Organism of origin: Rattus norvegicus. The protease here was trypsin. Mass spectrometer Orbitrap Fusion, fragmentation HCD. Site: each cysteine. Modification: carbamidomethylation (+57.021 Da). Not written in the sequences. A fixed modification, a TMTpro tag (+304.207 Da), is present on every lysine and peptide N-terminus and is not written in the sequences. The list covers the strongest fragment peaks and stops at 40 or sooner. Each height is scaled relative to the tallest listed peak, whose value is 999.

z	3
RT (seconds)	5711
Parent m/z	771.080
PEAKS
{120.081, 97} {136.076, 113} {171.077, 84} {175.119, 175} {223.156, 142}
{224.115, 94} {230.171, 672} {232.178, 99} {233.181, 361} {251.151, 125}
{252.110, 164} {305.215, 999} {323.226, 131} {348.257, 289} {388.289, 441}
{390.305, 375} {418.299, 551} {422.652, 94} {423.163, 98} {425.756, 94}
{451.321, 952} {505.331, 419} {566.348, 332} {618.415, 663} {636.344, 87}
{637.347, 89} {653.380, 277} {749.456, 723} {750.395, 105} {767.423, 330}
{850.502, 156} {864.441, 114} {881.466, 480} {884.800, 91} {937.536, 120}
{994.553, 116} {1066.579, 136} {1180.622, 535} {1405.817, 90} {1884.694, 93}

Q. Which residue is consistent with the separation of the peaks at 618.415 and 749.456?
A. The interval measures 131.041 and matches methionine (M), residue mass 131.040.

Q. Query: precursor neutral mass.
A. In daltons, 2310.218, from (m/z − 1.00728) × 3.

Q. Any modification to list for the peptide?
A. No reportable modification.

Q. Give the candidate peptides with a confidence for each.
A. LSIMTSENHLNNSDK (prob. 99%)

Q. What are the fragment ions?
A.
305.215,tag ion
451.321,y1
749.456,b4
618.415,b3
418.299,b1
1180.622,b8
881.466,y5
505.331,b2
390.305,a1
566.348,y2
767.423,y4
653.380,y3
252.110,int NH
850.502,b5
223.156,int HL-CO
1066.579,b7
251.151,int HL
937.536,b6
994.553,y6
864.441,y5-NH3
750.395,y4-NH3
224.115,int NH-CO

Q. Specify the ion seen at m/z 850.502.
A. m/z 850.502 is assigned as b5, that is, the first 5 residues (LSIMT), charge 1+.

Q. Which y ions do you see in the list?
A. y1, y2, y3, y4, y5 and y6.

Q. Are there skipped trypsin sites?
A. Missed sites: 0.

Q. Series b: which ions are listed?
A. b1, b2, b3, b4, b5, b6, b7 and b8.